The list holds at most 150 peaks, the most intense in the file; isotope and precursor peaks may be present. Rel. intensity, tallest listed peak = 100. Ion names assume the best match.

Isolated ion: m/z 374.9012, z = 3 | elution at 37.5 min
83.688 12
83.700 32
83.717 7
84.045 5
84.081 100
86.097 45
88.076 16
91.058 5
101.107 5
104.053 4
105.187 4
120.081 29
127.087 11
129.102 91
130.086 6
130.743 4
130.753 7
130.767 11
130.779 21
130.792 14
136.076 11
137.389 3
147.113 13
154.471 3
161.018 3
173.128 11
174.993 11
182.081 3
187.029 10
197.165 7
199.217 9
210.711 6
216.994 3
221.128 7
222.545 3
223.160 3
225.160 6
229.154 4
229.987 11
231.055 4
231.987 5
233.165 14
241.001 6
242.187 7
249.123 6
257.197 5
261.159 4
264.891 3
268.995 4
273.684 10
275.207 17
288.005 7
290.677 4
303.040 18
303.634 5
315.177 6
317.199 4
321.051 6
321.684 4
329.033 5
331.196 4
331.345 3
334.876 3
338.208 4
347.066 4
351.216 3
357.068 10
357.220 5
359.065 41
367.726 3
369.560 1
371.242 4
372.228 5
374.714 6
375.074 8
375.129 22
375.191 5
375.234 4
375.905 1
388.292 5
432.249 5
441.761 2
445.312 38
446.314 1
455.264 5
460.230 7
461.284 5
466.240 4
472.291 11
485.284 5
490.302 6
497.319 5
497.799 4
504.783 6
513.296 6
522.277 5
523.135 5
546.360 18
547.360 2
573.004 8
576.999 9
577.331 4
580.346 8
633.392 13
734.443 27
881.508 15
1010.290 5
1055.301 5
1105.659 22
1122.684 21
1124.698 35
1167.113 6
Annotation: 147.113 = y1 +K, 275.207 = y2 +K, 388.292 = y3 +L, 445.312 = y4 +G, 223.160 = y4^2, 546.360 = y5 +T, 273.684 = y5^2, 633.392 = y6 +S, 317.199 = y6^2, 734.443 = y7 +T, 367.726 = y7^2, 881.508 = y8 +F, 497.799 = y9^2 +L, 242.187 = b2 +KL, 490.302 = b4 +FT, 129.102 = y1-H2O, 130.086 = y1-NH3, 257.197 = y2-H2O, 432.249 = y8-H2O^2, 225.160 = b2-NH3, 371.242 = b3-H2O, 372.228 = b3-NH3, 472.291 = b4-H2O, 101.107 = a1, 1122.684 = prec, 84.081 = immonium K-NH3, 86.097 = immonium L/I, 120.081 = immonium F, 446.314 = y4 isotope, 547.360 = y5 isotope
Peptide call: KLFTSTGLKK (99%)
Modifications: none
Molecular formula: C52H91N13O14
Precursor mass error: +0.8 ppm
Share of listed intensity explained: 45%
Bond coverage: 9 of 9
From protein: A-kinase anchor protein 12 (AKAP12, Q02952)
Protein's organism: Homo sapiens
Precursor neutral mass: 1121.682 Da
Residues the ladder does not order: none

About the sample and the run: Source organism: Homo sapiens. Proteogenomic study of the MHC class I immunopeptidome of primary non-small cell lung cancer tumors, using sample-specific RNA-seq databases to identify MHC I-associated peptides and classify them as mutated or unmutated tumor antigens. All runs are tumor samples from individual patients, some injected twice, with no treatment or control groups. Sample conditions: material: lung tumor tissue; clinical group: non-small cell lung carcinoma; extract: MHC class I immunoprecipitation (W6/32), eluted peptides. Enzyme: none (no digestion step). The mass spectrometer used for acquisition was orbitrap.